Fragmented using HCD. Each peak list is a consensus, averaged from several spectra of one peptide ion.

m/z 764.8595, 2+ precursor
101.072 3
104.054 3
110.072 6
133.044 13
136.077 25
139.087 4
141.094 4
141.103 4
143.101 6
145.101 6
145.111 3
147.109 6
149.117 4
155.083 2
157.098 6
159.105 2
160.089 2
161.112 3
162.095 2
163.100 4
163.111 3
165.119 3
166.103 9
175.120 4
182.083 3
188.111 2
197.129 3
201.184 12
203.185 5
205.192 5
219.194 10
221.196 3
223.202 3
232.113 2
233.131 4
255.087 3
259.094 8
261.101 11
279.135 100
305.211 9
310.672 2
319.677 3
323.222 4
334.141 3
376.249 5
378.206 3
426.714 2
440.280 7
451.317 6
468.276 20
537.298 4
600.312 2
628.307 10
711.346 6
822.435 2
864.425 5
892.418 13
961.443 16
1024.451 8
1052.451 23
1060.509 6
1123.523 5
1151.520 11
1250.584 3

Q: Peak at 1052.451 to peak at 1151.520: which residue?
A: Gap of 99.069 observed, consistent with residue mass 99.068 for valine (V).

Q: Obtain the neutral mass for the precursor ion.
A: 1527.704 Da. Working: subtract the proton mass 1.00728 from the m/z, then multiply by 2.

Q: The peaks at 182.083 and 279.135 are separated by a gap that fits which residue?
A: Observed difference: 97.052. Matching residue: proline (P). Residue mass: 97.053.

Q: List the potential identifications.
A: {"[+304.2054]-YC[+57.0215]TYC[+57.0215]VVPY": 0.99}

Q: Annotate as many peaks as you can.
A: immonium C(cam) = 133.04; immonium Y = 136.08; y1 = 182.08; internal VP = 197.13; y2 = 279.14; intact tag = 305.21; y3 = 378.21; a1 = 440.28; b1 = 468.28; a2 = 600.31; b2 = 628.31; b3-H2O = 711.35; a4 = 864.43; b4 = 892.42; a5 = 1024.45; b5 = 1052.45; a6 = 1123.52; b6 = 1151.52; b7 = 1250.58

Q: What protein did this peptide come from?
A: tRNA-2-methylthio-N(6)-dimethylallyladenosine synthase (miaB, P0AEI1), residues 160 to 168.

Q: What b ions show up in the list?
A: b1, b2, b4, b5, b6 and b7.

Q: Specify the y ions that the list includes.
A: y1, y2 and y3.

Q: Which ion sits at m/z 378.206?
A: m/z 378.206 is labelled y3, which refers to the last 3 residues (VPY), charge 1+.